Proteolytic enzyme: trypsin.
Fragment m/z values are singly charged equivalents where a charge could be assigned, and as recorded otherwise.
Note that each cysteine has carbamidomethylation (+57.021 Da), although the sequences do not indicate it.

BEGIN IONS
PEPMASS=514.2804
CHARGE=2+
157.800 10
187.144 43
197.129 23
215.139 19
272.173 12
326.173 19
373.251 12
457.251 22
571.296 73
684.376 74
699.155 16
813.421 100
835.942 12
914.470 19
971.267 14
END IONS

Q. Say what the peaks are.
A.
- 187.14: a2
- 197.13: b2-H2O
- 215.14: b2
- 272.17: y2
- 326.17: b3-H2O
- 457.25: y4
- 571.30: y5
- 684.38: y6
- 813.42: y7
- 914.47: y8

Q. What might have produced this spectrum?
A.
1) LTEINGQPR - 0.99